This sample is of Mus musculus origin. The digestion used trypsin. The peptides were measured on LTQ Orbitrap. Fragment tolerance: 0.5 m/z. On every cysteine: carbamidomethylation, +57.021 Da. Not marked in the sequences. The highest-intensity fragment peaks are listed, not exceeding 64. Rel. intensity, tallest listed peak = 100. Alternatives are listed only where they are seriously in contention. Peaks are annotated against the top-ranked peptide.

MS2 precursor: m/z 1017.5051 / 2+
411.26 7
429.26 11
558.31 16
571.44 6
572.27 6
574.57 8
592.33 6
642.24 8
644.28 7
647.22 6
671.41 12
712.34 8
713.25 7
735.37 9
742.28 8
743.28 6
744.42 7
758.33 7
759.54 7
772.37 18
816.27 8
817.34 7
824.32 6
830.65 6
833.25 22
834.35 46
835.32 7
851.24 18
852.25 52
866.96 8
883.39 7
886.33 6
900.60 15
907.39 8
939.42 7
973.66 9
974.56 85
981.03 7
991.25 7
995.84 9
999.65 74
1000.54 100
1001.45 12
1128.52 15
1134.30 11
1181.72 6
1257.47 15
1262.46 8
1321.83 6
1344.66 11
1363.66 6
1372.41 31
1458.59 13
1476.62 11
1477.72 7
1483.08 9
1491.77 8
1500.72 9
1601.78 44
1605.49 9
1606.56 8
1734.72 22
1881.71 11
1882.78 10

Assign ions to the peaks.
y3 = 429.26, y4 = 558.31, y5 = 671.41, y6 = 772.37, y7 = 900.60, y9 = 1128.52, y10 = 1257.47, y11 = 1372.41, y12 = 1500.72, y13 = 1601.78, y14++ = 851.24, y15++ = 907.39, b10 = 1134.30, b11 = 1262.46, b12 = 1363.66, b13 = 1476.62, b14 = 1605.49, b15 = 1734.72, b16 = 1881.71, y3-H2O = 411.26, y7-NH3 = 883.39, b6-H2O = 644.28, b13-H2O = 1458.59, b13 iso1 = 1477.72, b14 iso1 = 1606.56, b16 iso1 = 1882.78

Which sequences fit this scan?
GYLVTQDELDQTLEEFK[+6.0201] (almost certain)

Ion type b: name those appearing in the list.
b10, b11, b12, b13, b14, b15 and b16.

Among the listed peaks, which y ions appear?
y3, y4, y5, y6, y7, y9, y10, y11, y12, y13, y14 and y15.

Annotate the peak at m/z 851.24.
The ion y14++ accounts for m/z 851.24: the last 14 residues (VTQDELDQTLEEFK), charge 2+.